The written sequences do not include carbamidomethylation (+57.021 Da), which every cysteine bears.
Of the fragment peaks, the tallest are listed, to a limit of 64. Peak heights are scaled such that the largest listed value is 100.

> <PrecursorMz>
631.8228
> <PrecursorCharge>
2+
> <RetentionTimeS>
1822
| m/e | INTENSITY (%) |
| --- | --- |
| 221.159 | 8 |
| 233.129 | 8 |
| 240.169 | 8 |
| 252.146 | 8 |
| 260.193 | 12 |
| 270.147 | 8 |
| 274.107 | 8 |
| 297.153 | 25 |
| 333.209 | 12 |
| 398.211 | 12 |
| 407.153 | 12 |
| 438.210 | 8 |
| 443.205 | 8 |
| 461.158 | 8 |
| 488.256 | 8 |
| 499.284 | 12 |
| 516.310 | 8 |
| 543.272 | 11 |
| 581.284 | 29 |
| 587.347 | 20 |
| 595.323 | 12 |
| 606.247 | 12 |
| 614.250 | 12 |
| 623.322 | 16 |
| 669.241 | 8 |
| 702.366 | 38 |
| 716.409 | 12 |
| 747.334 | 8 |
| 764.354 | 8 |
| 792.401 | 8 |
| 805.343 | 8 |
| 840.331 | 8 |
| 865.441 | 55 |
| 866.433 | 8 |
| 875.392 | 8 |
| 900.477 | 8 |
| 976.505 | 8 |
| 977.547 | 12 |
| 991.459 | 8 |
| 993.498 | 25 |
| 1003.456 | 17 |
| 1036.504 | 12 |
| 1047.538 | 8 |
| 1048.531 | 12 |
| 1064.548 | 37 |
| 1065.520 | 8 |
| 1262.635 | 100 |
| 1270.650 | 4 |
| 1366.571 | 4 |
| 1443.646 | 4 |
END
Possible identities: {"TPAQYDAQQLK": "99%"}
Modified residues: none
Molecular formula: C55H87N15O19
Calculated monoisotopic mass: 1261.6303 Da
Bond coverage: 8 of 10
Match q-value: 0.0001
Precursor neutral mass: 1261.631 Da
Order not shown by the fragments: T1-P2, L10-K11
Explained peaks: 260.193 [y2], 270.147 [b3], 398.211 [b4], 488.256 [y8-H2O^2], 499.284 [y4-NH3], 516.310 [y4], 587.347 [y5], 702.366 [y6], 747.334 [b7], 865.441 [y7], 875.392 [b8], 993.498 [y8], 1003.456 [b9], 1064.548 [y9], 1262.635 [precursor]

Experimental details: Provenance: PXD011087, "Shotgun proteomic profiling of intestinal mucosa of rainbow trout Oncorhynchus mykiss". Sample origin: Oncorhynchus mykiss. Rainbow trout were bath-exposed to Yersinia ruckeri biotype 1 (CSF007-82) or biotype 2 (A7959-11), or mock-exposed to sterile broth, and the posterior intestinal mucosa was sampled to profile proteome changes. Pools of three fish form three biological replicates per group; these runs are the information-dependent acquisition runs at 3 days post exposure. The digesting enzyme was trypsin. The mass spectrometer used for acquisition was TripleTOF 5600.